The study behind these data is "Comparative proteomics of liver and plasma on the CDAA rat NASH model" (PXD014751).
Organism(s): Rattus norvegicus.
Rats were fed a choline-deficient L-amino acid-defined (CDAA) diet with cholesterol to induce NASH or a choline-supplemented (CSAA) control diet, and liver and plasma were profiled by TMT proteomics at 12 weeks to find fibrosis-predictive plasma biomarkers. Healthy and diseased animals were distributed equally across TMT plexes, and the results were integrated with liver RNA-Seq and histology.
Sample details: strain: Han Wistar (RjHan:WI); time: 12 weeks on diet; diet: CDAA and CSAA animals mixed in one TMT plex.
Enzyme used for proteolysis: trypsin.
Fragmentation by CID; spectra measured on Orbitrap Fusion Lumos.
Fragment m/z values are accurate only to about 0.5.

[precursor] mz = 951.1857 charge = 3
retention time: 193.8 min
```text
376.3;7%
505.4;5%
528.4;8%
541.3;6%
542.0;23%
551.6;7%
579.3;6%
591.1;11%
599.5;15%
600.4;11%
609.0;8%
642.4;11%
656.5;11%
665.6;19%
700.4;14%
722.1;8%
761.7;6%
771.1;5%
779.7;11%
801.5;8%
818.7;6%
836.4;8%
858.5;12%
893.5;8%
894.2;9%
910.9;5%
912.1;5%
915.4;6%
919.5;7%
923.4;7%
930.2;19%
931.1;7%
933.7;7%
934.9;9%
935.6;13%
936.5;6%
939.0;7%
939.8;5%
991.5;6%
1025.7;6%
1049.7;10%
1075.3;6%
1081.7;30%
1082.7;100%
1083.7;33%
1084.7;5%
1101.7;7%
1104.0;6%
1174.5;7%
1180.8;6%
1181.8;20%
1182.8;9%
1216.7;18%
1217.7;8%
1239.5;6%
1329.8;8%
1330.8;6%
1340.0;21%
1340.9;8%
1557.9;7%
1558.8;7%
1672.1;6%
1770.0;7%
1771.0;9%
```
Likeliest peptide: [TMT6plex]-AGGLATTGNEDILDIVPTEIHQ[Deamidated]K[TMT6plex]
Chance of being right: 95%
Not ruled out: -
PTMs: a TMT 6/10/11-plex tag on the N-terminus, deamidation on Q22 and a TMT 6/10/11-plex tag on K23 | Calculated mass: 2850.5380 Da | Mass error: -1.0 ppm | Explained intensity: 58% | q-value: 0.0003 | Source protein: Fructose-1,6-bisphosphatase 1 (Fbp1, P19112) | Protein positions: 292-314 | Stretches of unproven order: A1-L4, N9-E10, P17-I20
Annotation: y1 (376.3); y2 (505.4); b4 (528.4); y7^2 (542.0); b5 (599.5); b11^2 (609.0); y3 (642.4); b12-H2O^2 (656.5); b12^2 or y15^3 (665.6); b6 (700.4); b13^2 (722.1); b14^2 (779.7); b7 (801.5); y12^2 (818.7); b8 (858.5); y7 (1082.7); y7 M+1 (1083.7); b10 (1101.7); b21^2 (1174.5); y8 (1181.8); y8 M+1 (1182.8); b11 (1216.7); b11 M+1 (1217.7); b12 (1329.8); b12 M+1 (1330.8); b14 (1557.9); b14 M+1 (1558.8); b16 (1770.0); b16 M+1 (1771.0)